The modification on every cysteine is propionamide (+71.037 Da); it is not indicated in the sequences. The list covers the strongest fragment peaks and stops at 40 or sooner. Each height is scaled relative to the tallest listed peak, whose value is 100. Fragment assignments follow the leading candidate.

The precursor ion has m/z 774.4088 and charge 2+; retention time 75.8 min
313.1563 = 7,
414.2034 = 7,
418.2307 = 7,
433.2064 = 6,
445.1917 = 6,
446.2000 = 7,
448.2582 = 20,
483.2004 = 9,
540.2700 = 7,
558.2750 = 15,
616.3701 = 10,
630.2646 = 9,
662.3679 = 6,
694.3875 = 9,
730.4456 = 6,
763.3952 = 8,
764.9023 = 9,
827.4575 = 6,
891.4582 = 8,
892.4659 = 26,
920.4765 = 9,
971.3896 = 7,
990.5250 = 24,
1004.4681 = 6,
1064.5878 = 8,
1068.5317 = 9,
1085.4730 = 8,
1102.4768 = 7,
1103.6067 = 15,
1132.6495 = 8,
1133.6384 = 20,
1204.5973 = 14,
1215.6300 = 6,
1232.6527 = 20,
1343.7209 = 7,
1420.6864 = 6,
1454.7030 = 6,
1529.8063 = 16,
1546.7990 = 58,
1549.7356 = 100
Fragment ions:
990.5250  y8
1103.6067  y9
891.4582  y7
827.4575  y7-CH4SO
Shortlist: {"SLEDLVSLFM(+15.99)IHK": "probable, 90%"}
Intensity explained: 10%
Backbone bonds with an ion: 3 of 12
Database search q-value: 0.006
Species: Homo sapiens

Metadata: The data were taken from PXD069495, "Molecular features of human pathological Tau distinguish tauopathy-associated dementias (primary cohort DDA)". This one is from Homo sapiens. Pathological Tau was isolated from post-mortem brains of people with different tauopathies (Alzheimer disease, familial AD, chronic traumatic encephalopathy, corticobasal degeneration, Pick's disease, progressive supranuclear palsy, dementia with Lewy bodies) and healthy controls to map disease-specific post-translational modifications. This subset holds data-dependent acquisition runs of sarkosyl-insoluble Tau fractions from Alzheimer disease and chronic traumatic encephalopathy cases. Conditions of this sample: material: cerebral cortex; clinical group: chronic traumatic encephalopathy; extract: sarkosyl-insoluble fraction. The enzyme used for digestion was trypsin. The data come from timsTOF Pro.